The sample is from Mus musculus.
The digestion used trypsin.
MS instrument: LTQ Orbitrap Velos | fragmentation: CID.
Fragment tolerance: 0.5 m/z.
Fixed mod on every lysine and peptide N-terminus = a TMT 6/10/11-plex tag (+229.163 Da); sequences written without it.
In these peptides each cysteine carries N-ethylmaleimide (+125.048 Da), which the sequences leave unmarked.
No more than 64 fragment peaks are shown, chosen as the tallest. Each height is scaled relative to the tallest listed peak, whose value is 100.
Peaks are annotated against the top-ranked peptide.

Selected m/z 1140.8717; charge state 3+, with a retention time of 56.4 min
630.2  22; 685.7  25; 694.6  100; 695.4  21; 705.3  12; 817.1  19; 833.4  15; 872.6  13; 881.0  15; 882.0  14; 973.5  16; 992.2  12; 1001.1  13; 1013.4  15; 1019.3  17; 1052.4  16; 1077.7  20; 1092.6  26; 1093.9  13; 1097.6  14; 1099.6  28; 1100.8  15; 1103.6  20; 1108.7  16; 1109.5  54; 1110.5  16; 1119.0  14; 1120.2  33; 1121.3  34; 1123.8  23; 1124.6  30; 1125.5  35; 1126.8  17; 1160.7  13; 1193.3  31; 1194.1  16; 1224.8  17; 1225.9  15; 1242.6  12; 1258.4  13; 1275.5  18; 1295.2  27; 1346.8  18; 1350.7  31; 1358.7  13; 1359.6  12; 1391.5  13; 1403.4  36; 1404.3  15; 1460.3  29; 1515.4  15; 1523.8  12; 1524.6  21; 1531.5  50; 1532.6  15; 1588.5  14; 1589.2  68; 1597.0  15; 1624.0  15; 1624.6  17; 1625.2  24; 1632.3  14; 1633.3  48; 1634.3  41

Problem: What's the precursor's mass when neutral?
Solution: The neutral mass is 3419.593 Da, from (m/z − 1.00728) × 3.

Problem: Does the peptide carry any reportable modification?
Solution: None to report.

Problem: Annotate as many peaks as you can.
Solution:
694.6,y12^2+
705.3,b4
833.4,b5
872.6,y8
881.0,y15^2+
973.5,y9
1019.3,b6
1224.8,b17^2+
1258.4,y11 or b8-17
1275.5,b8
1358.7,y22^2+
1523.8,b23^2+
1588.5,b24^2+
1624.0,b25^2+

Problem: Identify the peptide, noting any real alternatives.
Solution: MSQEQWQQQQEEEDERETAALLEEAR
Certainty: 0.99

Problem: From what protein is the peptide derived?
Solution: Splicing factor YJU2 (Yju2, Q9D6J3), residues 178 to 203.

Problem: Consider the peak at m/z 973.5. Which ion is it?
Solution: Peak at m/z 973.5, assigned y9: the last 9 residues (TAALLEEAR), charge 1+.